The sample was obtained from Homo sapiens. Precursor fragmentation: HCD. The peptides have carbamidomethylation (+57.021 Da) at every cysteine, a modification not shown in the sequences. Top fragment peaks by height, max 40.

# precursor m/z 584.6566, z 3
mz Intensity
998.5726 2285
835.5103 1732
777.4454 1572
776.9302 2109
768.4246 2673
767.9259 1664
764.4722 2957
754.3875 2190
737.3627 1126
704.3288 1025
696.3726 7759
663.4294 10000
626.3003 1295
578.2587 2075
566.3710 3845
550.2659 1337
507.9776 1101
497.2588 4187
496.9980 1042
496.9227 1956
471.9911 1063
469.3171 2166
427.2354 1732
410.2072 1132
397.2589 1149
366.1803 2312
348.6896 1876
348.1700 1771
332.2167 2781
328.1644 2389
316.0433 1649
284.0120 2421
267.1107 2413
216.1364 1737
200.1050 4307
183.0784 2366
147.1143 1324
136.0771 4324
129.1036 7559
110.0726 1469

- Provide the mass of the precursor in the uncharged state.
  1750.948 Da, which is the difference m/z − 1.00728 multiplied by 3.

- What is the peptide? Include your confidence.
  AQQVAQQYATPPPPKK [99%]

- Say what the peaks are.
  129.10	y1-H2O
136.08	imm. Y
147.11	y1
183.08	b2-NH3
200.11	b2
328.16	b3
332.22	y6++
410.21	b4-NH3
427.24	b4
469.32	y4
566.37	y5
663.43	y6
737.36	b7-NH3
754.39	b7
764.47	y7
767.93	y14-H2O++
768.42	y14-NH3++
776.93	y14++
835.51	y8
998.57	y9